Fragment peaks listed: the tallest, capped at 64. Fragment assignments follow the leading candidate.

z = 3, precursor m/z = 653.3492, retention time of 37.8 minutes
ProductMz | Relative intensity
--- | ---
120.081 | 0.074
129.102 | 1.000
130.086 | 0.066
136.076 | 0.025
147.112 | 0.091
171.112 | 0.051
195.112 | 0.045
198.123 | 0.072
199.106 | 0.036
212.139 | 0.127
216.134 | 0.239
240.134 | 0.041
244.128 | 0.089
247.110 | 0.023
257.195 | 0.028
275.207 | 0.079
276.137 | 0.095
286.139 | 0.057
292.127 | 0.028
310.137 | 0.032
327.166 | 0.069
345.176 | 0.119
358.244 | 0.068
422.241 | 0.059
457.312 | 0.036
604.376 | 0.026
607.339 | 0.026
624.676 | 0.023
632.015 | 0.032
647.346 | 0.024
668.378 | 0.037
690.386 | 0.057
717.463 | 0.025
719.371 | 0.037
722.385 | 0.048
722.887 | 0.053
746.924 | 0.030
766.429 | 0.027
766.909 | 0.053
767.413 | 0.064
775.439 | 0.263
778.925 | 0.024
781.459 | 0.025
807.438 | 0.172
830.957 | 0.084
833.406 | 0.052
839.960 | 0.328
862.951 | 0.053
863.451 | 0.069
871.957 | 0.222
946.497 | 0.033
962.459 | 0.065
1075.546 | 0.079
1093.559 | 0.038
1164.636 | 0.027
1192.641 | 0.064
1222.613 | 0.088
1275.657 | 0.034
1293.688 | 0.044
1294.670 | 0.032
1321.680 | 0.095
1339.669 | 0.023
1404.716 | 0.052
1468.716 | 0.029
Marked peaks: imm. F 120.081 | y1-H2O 129.102 | y1-NH3 130.086 | y1 147.112 | b2-H2O 198.123 | b2-NH3 199.106 | b2 216.134 | y2-H2O 257.195 | y2 275.207 | b3-H2O 327.166 | b3 345.176 | y3-CH4SO 358.244 | y3 422.241 | y4-CH4SO 457.312 | y5-CH4SO 604.376 | y9++ 607.339 | precursor-CH4SO+++ 632.015 | precursor-H2O+++ 647.346 | y5 668.378 | y11-CH4SO++ 690.386 | y6-CH4SO 717.463 | b12++ 719.371 | y11++ 722.385 | y11++ M+1 722.887 | y12-CH4SO++ 746.924 | y13-CH4SO++ 775.439 | y12++ 778.925 | y6 781.459 | y13++ 807.438 | y14-CH4SO++ 839.960 | y14-H2O++ 862.951 | y14-NH3++ 863.451 | y14++ 871.957
Suggested sequence: SKEGLTERFELFVM(+15.99)KK (prob. 0.99)
PTMs: oxidation on M14; Chemical formula: C88H144N22O26S; Theoretical neutral mass: 1957.0343 Da; Error: -4.3 ppm; Matched intensity: 69%; Cleavages seen: 11 of 15; Protein: Lysine--tRNA ligase (KARS1, Q15046); Species: Homo sapiens; Observed mass: 1957.026 Da

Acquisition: Source organism: Homo sapiens. The sample was digested using trypsin. Peptides were fragmented with HCD.